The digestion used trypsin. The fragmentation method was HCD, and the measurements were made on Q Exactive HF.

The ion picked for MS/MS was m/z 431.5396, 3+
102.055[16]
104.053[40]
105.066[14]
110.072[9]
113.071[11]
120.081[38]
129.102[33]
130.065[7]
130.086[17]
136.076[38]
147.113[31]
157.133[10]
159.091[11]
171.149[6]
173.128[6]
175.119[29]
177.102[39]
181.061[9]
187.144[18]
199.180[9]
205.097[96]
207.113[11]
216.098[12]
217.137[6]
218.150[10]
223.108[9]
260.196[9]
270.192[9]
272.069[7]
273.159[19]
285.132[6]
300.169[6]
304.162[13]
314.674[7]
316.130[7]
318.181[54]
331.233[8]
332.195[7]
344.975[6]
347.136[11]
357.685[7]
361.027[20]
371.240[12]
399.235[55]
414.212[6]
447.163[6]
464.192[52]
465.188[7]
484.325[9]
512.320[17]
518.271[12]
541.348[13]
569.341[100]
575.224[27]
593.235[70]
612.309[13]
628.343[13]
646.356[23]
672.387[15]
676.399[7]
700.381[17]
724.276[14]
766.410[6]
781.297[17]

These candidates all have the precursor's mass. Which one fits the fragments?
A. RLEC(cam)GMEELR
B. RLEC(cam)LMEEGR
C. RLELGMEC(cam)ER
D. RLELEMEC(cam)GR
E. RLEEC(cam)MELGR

Answer: C, RLELGMEC(cam)ER.

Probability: 99%
Assigned peaks: b5 = 569.341 | y4 = 593.235 | b3 = 399.235 | y3 = 464.192 | M immonium = 104.053 | y1 = 175.119 | y4-H2O = 575.224 | b6 = 700.381 | b4 = 512.320 | y6 = 781.297 | E immonium = 102.055 | a6 = 672.387 | y5 = 724.276 | a5 = 541.348 | y2 = 304.162 | a3 = 371.240 | a4 = 484.325 | b2 = 270.192 | y3-NH3 = 447.163